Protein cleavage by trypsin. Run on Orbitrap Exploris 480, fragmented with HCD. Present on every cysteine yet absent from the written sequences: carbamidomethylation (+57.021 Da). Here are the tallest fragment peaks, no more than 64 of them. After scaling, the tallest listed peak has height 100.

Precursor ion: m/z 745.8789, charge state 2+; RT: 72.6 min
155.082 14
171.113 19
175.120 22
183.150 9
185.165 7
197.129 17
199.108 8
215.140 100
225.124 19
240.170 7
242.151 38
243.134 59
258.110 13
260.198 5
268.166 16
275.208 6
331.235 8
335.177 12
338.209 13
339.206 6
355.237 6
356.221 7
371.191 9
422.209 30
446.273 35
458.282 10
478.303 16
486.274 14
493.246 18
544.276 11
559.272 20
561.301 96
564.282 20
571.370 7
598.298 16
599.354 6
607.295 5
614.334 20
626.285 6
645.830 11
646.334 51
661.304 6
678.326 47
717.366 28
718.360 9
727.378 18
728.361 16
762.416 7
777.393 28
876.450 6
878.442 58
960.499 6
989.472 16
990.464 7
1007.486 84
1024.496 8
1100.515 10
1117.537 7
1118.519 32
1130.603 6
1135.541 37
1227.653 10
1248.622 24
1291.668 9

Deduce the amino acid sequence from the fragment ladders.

Precursor m/z 745.8789 at 2+ works out to 1489.743 Da neutral mass.

y series (read from the C-terminus; start 19.018, water plus a proton):
y(n) 335.177: +316.159 = a stretch that the mass alone does not identify
y(n) 422.209: +87.032 = S
y(n) 493.246: +71.037 = A
y(n) 564.282: +71.036 = A
y(n) 678.326: +114.044 = N
y(n) 777.393: +99.067 = V
y(n) 878.442: +101.049 = T
y(n) 1007.486: +129.044 = E
y(n) 1135.541: +128.055 = Q
y(n) 1248.622: +113.081 = L/I
Intact peptide (MH+) less the final y ion: 242.13 = possibly E + L/I, or K + N (order not shown)

b ladder, read from the N-terminal end, beginning with a proton (1.007):
b2 243.134: +242.127 = possibly E + L/I, or K + N (order not shown)
b3 356.221: +113.087 = L/I

Partial sequence: <242.127>LQETVNAAS<316.159>. L = Leu or Ile.

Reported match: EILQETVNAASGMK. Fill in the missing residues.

EI weighs 242.127, for the gap of 242.127.
GMK weighs 316.157, for the gap of 316.159.
Total: 1489.745 Da calculated, 1489.743 Da from the precursor.

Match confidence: high, 99%
Fragment ions: 215.140 -> a2 | 225.124 -> b2-H2O | 242.151 -> internal LQ | 243.134 -> b2 | 258.110 -> internal QE | 335.177 -> y3 | 338.209 -> b3-H2O | 355.237 -> internal ILQ | 356.221 -> b3 | 371.191 -> internal LQE | 422.209 -> y4 | 493.246 -> y5 | 559.272 -> y11-H2O++ | 564.282 -> y6 | 661.304 -> y7-NH3 | 678.326 -> y7 | 777.393 -> y8 | 878.442 -> y9 | 989.472 -> y10-H2O | 990.464 -> y10-NH3 | 1007.486 -> y10 | 1117.537 -> y11-H2O | 1118.519 -> y11-NH3 | 1135.541 -> y11 | 1248.622 -> y12